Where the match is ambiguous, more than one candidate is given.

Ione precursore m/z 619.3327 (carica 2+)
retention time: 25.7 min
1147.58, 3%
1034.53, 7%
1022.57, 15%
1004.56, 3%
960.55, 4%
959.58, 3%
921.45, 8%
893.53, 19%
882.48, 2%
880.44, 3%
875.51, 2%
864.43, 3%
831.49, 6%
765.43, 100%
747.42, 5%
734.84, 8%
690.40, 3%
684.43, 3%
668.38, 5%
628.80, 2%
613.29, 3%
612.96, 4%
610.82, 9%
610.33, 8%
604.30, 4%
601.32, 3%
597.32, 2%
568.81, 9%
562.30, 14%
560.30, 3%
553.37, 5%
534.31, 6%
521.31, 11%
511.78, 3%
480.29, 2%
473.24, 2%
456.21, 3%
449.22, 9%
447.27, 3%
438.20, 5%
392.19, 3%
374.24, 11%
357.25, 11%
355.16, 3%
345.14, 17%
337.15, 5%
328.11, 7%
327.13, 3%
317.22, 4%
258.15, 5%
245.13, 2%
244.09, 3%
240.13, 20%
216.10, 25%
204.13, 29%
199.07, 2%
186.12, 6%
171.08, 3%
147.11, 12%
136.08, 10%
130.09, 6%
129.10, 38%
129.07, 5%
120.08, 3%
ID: TNEKPFFGIGK
Posterior probability: 0.99
Calculated monoisotopic mass: 1236.6503 Da; Precursor error: +0.5 ppm; Intensity explained: 79%; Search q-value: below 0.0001; Protein match: DNA helicase RecQ (Celly_0030, F0RFC3); Organism: Cellulophaga lytica; Measured neutral mass: 1236.651 Da
Peak assignments: 120.08 -> imm(F); 129.10 -> y1-H2O; 130.09 -> y1-NH3; 147.11 -> y1; 186.12 -> y2-H2O; 199.07 -> b2-NH3; 204.13 -> y2; 216.10 -> b2; 240.13 -> internal EK-H2O; 244.09 -> internal NE; 245.13 -> internal PF; 258.15 -> internal EK; 317.22 -> y3; 327.13 -> b3-H2O; 328.11 -> b3-NH3; 345.14 -> b3; 374.24 -> y4; 392.19 -> internal PFF; 447.27 -> y8^2+; 449.22 -> internal PFFG; 456.21 -> b4-NH3; 473.24 -> b4; 511.78 -> y9^2+; 521.31 -> y5; 560.30 -> y10-NH3^2+; 562.30 -> internal PFFGI; 568.81 -> y10^2+; 610.33 -> prec-H2O^2+; 610.82 -> prec-NH3^2+; 668.38 -> y6; 765.43 -> y7; 864.43 -> b7; 893.53 -> y8; 921.45 -> b8; 1004.56 -> y9-H2O; 1022.57 -> y9; 1034.53 -> b9
Probably mixed in: YNKFMPVPIK, 2+, precursor 618.85. Ions: 357.25 -> y3; 553.37 -> y5; 880.44 -> b7; 959.58 -> y8

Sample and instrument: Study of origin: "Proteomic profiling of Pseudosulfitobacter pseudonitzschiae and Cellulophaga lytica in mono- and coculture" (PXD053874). The study's record names Cellulophaga lytica and Pseudosulfitobacter pseudonitzschiae. Proteins were cut into peptides with trypsin. Acquisition: HCD on Orbitrap Exploris 480.